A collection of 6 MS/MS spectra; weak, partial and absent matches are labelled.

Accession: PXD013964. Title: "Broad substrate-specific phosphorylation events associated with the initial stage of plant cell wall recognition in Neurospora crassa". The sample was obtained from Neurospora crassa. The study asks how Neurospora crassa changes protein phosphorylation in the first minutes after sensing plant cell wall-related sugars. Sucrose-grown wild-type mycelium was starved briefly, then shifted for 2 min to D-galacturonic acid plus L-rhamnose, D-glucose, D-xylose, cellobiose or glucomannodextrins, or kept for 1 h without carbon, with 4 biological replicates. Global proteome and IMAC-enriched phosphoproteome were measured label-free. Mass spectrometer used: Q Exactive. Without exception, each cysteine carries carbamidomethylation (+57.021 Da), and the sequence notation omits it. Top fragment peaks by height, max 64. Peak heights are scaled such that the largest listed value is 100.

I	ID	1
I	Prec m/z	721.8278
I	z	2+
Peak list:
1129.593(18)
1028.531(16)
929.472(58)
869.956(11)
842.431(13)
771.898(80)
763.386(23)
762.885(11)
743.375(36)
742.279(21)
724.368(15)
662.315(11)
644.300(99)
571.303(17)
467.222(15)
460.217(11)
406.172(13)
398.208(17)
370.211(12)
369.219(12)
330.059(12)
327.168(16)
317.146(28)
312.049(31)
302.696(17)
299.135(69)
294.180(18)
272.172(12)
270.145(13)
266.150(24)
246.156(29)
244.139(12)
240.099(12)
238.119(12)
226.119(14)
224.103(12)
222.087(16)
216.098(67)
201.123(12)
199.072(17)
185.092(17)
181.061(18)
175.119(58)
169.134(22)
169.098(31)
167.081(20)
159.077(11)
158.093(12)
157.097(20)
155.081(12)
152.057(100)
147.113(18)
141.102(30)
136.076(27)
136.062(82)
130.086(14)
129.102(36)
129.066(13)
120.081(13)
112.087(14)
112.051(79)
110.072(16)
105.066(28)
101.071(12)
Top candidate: SQTVSVVPSSES(ph)R
Probability correct: 85%
Also possible: SQTVSVVPSS(ph)ESR (10%)
The site of the modification is ambiguous.
Mods: phosphorylation on S12
Explained intensity: 35%
Neutral mass: 1441.641 Da
Peak annotations under the best match:
- immonium Q, 101.071
- immonium R-NH3, 112.087
- y(1)-NH3, 158.093
- y(1), 175.119
- b(2)-NH3, 199.072
- b(2), 216.098
- y(2)-H3PO4, 244.139
- b(3)-H2O, 299.135
- b(3), 317.146
- b(4)-H2O, 398.208
- y(4)-H3PO4, 460.217
- y(6)-H3PO4, 644.300
- y(6), 742.279
- y(7)-H3PO4, 743.375
- y(8)-H3PO4, 842.431
- y(9)-H3PO4, 929.472
- y(10)-H3PO4, 1028.531
- y(11)-H3PO4, 1129.593

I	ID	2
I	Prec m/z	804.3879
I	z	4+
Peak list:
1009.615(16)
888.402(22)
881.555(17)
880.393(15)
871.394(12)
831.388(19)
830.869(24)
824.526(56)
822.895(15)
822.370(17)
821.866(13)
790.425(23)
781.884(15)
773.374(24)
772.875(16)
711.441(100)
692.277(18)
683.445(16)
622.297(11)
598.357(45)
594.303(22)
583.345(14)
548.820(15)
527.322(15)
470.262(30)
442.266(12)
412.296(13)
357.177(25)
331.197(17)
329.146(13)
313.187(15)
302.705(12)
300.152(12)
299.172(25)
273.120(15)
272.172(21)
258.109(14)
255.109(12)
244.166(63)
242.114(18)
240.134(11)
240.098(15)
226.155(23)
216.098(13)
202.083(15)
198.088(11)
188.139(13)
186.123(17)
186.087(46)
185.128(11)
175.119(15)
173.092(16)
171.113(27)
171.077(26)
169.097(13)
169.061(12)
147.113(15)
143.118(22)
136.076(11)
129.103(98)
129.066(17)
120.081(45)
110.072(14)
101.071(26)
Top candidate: unidentified
Neutral mass: 3213.522 Da

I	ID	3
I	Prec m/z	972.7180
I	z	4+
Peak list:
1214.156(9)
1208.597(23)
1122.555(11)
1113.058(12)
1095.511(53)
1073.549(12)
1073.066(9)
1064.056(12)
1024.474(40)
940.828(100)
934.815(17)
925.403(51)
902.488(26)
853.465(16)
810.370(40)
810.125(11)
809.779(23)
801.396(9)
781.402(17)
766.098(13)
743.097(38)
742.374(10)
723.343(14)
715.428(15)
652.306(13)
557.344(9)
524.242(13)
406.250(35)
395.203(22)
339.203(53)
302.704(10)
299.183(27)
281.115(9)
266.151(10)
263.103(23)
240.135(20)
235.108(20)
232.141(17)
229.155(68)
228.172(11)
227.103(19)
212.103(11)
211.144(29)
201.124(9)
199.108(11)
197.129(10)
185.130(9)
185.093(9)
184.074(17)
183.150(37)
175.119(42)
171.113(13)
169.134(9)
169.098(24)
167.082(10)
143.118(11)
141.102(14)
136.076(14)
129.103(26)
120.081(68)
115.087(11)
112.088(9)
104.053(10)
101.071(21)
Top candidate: not identified
Neutral mass: 3886.843 Da

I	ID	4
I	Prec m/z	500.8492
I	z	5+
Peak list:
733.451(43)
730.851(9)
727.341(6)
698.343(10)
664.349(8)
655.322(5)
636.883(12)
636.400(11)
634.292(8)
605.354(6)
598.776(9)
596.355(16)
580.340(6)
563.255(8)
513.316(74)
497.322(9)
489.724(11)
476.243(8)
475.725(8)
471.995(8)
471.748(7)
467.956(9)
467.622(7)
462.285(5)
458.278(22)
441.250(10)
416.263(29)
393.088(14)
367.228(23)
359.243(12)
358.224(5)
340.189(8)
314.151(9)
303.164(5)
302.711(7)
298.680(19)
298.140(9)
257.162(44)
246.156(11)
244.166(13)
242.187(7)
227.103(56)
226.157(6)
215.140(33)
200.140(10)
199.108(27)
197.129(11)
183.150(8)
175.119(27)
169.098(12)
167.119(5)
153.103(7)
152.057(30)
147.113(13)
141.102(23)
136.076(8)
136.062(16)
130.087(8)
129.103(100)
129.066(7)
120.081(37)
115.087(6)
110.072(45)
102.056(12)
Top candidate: no confident match
Neutral mass: 2499.210 Da

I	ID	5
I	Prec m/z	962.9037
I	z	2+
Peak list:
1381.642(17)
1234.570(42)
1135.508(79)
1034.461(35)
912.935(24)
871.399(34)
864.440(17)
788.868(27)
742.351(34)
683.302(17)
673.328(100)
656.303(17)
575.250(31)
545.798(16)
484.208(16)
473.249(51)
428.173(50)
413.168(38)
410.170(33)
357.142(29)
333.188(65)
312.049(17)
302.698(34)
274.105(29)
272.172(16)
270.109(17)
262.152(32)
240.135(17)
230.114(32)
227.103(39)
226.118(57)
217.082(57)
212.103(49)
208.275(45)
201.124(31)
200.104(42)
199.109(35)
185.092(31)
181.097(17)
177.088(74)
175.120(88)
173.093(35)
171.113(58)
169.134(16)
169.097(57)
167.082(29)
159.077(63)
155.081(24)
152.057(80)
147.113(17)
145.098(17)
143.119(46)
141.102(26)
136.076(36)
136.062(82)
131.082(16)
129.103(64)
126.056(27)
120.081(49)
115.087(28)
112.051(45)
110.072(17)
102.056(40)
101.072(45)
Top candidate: SEGTAFVTYES(ph)PQDASR
Probability correct: 99%
Also possible: none
Mods: phosphorylation on S11
Explained intensity: 40%
Neutral mass: 1923.793 Da
Peak annotations:
- immonium Q, 101.072
- immonium E, 102.056
- immonium F, 120.081
- immonium Y, 136.076
- y(1), 175.120
- internal-GTA-H2O, 212.103
- b(2), 217.082
- internal-GTA, 230.114
- y(2), 262.152
- b(3), 274.105
- y(3), 333.188
- b(4)-H2O, 357.142
- b(5)-H2O, 428.173
- b(6)-H2O, 575.250
- y(6)-NH3, 656.303
- y(6), 673.328
- y(7)-H3PO4, 742.351
- y(8)-H3PO4, 871.399
- y(9)-H3PO4, 1034.461
- y(10)-H3PO4, 1135.508
- y(11)-H3PO4, 1234.570
- y(12)-H3PO4, 1381.642

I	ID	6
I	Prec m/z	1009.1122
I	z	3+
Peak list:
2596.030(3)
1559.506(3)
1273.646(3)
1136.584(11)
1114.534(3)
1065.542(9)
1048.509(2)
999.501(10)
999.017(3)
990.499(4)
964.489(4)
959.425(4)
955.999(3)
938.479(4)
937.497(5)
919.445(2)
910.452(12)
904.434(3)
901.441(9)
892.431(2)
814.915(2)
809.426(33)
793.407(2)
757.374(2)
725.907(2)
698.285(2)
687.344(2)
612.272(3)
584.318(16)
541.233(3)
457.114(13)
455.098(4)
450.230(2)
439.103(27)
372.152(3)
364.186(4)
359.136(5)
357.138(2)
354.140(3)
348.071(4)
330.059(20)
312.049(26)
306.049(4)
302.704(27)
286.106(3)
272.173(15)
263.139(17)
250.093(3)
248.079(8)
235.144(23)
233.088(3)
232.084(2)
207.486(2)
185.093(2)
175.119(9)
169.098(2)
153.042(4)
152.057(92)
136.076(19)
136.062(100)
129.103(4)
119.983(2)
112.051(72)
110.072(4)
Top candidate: unidentified
Neutral mass: 3024.315 Da